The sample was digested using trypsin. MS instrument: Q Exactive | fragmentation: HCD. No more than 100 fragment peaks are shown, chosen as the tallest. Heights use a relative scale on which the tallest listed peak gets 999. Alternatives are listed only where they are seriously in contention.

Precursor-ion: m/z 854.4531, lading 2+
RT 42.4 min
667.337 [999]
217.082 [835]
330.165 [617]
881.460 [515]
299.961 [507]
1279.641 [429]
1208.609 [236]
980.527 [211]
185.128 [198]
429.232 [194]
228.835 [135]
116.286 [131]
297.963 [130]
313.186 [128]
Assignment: SELVANNVTLPAGEQR[+10.0083]
How sure: almost certain
Next best: none in contention
Elemental formula: C65[13C]6H120N18[15N]4O26
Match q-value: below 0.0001
From protein: Lamina-associated polypeptide 2, isoform alpha (TMPO, P42166)
Observed mass: 1706.892 Da
Stretches of unproven order: S1-E2, T9-L10, P11-E14
Fragment matches: [(185.128, "y1 +R[+10.0083]"), (313.186, "y2 +Q"), (667.337, "y6"), (881.460, "y8 +TL"), (980.527, "y9 +V"), (1208.609, "y11 +NN"), (1279.641, "y12 +A"), (217.082, "b2 +SE"), (330.165, "b3 +L"), (429.232, "b4 +V")]